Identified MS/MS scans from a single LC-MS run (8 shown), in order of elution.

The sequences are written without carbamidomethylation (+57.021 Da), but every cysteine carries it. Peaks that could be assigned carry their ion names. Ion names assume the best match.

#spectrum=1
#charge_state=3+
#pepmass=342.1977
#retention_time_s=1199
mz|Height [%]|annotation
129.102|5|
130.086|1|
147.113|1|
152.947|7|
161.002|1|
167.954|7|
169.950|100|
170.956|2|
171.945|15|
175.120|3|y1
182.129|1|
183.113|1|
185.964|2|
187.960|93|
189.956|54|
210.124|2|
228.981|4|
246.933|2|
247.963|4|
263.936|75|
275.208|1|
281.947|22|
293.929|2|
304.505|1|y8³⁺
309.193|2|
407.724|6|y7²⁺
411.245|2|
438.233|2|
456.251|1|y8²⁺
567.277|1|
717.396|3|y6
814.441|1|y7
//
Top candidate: LPPGKELDR
How sure: high
Modified residues: none; Theoretical neutral mass: 1023.5713 Da; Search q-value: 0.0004

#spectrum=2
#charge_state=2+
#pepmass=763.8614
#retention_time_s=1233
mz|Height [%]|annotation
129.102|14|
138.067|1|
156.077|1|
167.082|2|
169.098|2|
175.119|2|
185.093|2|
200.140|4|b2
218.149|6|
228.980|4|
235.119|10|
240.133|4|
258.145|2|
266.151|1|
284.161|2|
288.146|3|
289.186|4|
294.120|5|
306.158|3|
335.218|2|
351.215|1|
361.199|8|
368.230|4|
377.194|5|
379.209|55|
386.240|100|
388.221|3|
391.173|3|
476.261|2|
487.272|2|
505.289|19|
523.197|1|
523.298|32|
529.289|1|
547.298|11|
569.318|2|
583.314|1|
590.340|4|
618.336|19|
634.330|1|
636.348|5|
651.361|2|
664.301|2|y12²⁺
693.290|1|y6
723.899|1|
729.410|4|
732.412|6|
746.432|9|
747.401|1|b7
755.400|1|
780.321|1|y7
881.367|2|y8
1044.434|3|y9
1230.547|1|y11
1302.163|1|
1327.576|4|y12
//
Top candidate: AKPSVYTSKDQGMD
How sure: high
Modified residues: none; Theoretical neutral mass: 1525.7083 Da; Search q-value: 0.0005

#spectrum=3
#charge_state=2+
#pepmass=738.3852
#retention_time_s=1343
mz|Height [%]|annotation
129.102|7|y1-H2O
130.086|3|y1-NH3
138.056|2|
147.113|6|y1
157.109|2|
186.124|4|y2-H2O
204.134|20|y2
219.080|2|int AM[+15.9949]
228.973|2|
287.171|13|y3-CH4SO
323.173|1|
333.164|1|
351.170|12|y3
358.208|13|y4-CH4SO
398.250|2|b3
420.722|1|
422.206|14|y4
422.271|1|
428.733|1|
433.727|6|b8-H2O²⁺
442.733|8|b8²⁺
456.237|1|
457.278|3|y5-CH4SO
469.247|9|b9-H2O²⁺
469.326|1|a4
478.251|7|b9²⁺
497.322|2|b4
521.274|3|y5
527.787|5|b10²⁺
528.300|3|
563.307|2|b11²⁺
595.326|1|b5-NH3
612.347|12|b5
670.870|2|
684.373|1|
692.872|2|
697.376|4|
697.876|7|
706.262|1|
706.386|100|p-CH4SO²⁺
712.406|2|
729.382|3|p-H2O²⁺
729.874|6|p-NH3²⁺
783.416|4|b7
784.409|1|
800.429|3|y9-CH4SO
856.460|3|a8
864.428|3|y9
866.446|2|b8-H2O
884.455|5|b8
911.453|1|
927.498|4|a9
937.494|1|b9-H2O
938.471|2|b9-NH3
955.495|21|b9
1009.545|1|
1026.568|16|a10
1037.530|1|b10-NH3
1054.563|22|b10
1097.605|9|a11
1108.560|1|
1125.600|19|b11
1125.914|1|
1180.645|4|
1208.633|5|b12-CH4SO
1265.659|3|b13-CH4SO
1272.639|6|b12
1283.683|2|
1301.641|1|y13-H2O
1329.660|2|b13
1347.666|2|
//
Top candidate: RIQVDGNTAVAM[+15.9949]GK
How sure: very high
Modified residues: oxidation on M12; Theoretical neutral mass: 1474.7562 Da; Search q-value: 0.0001

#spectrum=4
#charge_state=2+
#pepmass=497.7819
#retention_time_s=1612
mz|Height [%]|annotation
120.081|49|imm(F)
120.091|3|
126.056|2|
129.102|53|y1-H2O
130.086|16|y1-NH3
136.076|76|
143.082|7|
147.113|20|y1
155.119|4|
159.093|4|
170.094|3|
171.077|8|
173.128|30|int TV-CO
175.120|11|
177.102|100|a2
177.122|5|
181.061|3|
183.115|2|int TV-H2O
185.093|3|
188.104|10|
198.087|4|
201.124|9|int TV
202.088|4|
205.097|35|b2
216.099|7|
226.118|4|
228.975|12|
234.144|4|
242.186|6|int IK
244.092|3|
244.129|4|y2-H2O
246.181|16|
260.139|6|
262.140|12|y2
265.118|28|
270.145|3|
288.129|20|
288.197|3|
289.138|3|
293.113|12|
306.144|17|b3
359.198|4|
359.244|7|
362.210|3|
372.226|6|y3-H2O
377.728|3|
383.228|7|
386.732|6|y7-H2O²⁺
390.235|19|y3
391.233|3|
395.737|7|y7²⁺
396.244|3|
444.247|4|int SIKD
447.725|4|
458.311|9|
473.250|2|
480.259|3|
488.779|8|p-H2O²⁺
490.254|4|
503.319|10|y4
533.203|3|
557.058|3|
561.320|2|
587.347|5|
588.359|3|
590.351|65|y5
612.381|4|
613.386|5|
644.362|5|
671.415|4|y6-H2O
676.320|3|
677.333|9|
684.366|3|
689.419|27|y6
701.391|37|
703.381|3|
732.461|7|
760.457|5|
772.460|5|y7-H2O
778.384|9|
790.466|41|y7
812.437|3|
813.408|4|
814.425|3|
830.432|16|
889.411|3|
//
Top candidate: GFTVSIKDK
How sure: very high
Modified residues: none; Theoretical neutral mass: 993.5495 Da; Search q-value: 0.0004

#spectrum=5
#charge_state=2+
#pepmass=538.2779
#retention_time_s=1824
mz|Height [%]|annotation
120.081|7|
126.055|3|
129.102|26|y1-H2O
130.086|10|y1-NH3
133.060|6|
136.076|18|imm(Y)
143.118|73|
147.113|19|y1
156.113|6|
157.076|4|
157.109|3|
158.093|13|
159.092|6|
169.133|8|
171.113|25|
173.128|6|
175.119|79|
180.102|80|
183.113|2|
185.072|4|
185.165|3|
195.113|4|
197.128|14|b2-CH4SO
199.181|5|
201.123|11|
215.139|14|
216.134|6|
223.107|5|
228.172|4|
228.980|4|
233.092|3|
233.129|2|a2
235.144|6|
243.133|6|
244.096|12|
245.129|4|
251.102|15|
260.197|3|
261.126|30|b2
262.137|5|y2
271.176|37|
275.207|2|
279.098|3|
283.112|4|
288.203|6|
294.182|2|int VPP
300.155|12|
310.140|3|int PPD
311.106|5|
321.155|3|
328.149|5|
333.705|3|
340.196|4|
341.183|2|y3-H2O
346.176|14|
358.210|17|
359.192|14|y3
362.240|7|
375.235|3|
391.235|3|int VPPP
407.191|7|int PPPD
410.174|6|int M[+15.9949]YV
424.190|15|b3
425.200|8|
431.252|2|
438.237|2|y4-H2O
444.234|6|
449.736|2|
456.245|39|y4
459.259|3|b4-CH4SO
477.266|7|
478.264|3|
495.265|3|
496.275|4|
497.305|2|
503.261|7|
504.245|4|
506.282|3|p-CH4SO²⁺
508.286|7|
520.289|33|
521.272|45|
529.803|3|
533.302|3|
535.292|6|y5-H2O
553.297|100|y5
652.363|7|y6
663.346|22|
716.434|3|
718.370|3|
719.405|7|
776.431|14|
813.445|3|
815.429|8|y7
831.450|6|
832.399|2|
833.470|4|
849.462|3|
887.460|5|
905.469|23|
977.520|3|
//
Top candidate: LM[+15.9949]YVPPPDK
How sure: very high
Modified residues: oxidation on M2; Theoretical neutral mass: 1074.5420 Da; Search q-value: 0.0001

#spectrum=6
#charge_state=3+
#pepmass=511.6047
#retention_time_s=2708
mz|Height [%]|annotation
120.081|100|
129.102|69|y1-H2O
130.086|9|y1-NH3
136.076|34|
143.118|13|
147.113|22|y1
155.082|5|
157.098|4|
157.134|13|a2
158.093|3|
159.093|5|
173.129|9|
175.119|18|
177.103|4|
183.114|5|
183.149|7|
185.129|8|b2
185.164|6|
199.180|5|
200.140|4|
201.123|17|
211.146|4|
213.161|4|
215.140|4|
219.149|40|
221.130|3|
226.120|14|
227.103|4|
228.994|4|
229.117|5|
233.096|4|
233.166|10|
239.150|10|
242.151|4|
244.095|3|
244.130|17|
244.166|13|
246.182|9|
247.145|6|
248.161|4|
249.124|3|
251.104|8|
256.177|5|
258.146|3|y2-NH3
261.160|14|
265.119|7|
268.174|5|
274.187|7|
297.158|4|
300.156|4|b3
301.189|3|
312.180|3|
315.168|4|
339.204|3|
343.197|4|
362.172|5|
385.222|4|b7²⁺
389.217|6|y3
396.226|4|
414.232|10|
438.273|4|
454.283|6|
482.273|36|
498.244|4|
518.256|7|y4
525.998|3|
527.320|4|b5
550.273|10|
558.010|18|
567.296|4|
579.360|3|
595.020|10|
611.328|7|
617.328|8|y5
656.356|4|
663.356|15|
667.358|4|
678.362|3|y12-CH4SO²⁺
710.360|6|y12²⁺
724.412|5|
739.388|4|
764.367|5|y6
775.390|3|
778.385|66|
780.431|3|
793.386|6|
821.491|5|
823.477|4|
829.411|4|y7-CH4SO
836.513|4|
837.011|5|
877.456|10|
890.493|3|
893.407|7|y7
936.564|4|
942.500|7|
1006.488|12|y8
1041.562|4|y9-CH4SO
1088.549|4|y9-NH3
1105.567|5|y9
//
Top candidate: IADKVIEM[+15.9949]VENQK
How sure: high
Modified residues: oxidation on M8; Theoretical neutral mass: 1531.7916 Da; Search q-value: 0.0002

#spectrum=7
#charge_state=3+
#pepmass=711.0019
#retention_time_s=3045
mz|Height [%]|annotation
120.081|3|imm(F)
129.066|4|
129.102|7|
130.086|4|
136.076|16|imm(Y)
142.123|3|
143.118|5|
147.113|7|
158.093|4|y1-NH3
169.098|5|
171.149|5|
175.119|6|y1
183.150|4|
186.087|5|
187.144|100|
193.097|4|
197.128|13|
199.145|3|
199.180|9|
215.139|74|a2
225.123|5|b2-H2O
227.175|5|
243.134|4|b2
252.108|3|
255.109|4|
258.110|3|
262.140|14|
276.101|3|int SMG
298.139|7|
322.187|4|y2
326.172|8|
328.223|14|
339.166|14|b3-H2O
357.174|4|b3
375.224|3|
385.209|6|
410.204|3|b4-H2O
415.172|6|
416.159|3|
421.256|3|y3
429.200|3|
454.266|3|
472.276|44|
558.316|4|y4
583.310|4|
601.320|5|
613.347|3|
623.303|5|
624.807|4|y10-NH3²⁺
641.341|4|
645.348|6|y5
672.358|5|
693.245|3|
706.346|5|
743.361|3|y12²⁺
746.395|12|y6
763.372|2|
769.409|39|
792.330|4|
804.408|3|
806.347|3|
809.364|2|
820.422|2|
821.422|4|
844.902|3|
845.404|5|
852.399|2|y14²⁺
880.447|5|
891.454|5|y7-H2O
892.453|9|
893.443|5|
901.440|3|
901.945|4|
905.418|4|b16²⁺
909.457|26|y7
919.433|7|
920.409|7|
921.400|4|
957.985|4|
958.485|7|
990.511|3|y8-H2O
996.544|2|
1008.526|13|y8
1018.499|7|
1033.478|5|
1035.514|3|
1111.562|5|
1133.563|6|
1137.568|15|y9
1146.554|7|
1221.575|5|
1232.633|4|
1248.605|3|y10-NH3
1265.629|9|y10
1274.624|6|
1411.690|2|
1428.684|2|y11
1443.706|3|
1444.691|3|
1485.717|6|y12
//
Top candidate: EINASMGYQEVYTSHVFR
How sure: very high
Modified residues: none; Theoretical neutral mass: 2129.9840 Da; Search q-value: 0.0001
Likely co-fragmented peptide: TLLIYNHYDVQPAEPLDK (3+, m/z 710.37): 147.11: y1; 262.14: y2; 328.22: b3; 375.22: y3; 472.28: y4; 601.32: y5; 672.36: y6; 769.41: y7; 1111.56: y10; 1133.56: b9; 1232.63: b10; 1274.62: y11; 1411.69: y12

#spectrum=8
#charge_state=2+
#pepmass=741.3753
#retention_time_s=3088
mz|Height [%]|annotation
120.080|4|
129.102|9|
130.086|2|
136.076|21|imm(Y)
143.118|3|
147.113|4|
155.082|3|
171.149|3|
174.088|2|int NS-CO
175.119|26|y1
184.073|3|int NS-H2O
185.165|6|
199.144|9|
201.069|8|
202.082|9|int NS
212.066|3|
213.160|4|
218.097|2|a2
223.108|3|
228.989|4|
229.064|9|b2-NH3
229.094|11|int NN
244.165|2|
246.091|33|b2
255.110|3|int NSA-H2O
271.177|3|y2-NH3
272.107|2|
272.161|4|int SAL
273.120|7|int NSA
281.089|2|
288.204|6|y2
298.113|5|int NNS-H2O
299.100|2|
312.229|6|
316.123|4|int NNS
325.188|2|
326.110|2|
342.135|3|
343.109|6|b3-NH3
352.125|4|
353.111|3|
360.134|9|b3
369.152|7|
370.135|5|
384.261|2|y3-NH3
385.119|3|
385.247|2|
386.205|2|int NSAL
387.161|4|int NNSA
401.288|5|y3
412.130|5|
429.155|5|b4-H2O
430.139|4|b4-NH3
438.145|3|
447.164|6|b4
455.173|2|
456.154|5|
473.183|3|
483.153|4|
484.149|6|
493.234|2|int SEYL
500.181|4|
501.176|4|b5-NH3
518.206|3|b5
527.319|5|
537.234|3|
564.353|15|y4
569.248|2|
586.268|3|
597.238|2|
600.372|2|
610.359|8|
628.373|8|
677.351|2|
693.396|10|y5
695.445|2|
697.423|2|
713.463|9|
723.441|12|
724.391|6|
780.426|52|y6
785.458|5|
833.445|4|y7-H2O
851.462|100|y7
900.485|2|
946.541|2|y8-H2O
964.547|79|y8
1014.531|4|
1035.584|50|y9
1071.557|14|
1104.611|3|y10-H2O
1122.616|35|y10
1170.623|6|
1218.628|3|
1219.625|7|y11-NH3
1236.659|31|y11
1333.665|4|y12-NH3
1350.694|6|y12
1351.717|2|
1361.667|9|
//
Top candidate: MNNSALASEYLLR
How sure: very high
Modified residues: none; Theoretical neutral mass: 1480.7344 Da; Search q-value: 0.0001

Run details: The sample: organism: Metallosphaera javensis; material: whole cells; treatment: none (host monoculture). The digestion used trypsin. The instrument in this experiment was Orbitrap Exploris 480; ions were fragmented by HCD.